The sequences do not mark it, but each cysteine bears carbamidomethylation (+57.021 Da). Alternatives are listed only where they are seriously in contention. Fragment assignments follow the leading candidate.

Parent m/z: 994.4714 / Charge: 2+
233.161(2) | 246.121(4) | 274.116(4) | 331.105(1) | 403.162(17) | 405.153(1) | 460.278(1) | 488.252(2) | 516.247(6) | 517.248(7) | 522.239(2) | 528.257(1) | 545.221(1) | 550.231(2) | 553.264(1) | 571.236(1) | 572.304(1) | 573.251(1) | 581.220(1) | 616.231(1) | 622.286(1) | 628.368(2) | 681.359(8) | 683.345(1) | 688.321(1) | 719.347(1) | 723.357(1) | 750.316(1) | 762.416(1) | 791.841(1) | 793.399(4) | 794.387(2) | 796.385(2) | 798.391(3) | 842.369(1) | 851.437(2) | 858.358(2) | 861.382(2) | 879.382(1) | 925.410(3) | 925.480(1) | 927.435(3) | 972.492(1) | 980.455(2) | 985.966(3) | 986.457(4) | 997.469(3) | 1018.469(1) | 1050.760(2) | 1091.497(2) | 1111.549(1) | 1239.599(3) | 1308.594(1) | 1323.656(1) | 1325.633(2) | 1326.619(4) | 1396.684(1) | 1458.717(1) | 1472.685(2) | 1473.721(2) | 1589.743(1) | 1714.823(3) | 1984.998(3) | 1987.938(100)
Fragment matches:
553.264	y4
681.359	y5
796.385	y6
925.410	y7
1325.633	y11
1472.685	y12
793.399	y13(2+)
1714.823	y14
403.162	b3
516.247	b4
879.382	b7
1308.594	y11-NH3
861.382	b7-H2O
488.252	a4
985.966	p-NH3(2+)
1987.938	p
Top candidate: CLELFSELAEDKENYK
Assignment confidence: secure
Other contenders: none found
PTMs: only the fixed ones
Formula: C87H134N20O31S
Calculated monoisotopic mass: 1986.9245 Da
Mass error: +1.9 ppm
Intensity explained: 64%
Bonds covered: 9 of 15
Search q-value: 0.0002
Species: Homo sapiens
Neutral mass: 1986.928 Da
Order taken from the database: C1-L2, S6-E7, L8-A9, E13-K16

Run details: The origin of the sample is Homo sapiens. Proteins were cut into peptides with trypsin. The instrument used was timsTOF Pro. The peak lists were processed by MaxQuant, which moves fragments of known charge to their 1+ m/z.